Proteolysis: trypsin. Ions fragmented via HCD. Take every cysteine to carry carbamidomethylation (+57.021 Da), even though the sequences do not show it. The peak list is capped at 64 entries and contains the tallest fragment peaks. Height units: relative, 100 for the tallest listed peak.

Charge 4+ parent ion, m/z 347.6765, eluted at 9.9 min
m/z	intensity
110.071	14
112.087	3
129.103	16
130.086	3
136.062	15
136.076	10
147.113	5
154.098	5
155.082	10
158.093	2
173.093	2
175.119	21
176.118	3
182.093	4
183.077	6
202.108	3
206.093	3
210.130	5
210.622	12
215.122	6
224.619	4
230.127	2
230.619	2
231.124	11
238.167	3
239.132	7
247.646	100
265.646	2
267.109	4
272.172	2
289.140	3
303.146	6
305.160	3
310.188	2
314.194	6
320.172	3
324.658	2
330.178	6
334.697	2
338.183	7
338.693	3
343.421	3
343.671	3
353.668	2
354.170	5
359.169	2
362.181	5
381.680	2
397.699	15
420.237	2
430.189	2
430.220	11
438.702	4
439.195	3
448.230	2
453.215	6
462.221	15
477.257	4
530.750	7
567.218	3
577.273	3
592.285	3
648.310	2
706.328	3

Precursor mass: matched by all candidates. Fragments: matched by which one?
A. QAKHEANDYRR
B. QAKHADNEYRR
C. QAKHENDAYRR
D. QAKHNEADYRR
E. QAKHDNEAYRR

A, i.e. QAKHEANDYRR.

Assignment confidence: firm, 99%
Annotated peaks: 110.071 immonium H, 112.087 immonium R-NH3, 136.076 immonium Y, 158.093 y1-NH3+, 175.119 y1+, 182.093 b2-H2O+, 183.077 b2-NH3+, 224.619 b4-NH3++, 239.132 y3-NH3++, 247.646 y3++, 267.109 internal HE, 289.140 b5-NH3++, 305.160 y4++, 310.188 b3-H2O+, 314.194 y2-NH3+, 320.172 internal YR, 324.658 b6-NH3++, 343.421 prec-NH3++++, 343.671 prec-NH3++++ M+1, 353.668 y5-NH3++, 354.170 y8+++, 362.181 y5++, 381.680 b7-NH3++, 397.699 y6++, 438.702 b8-H2O++, 439.195 b8-NH3++, 448.230 b4-NH3+, 453.215 y7-H2O++, 462.221 y7++, 477.257 y3-NH3+, 530.750 y8++, 577.273 b5-NH3+, 592.285 y4-NH3+, 648.310 b6-NH3+, 706.328 y5-NH3+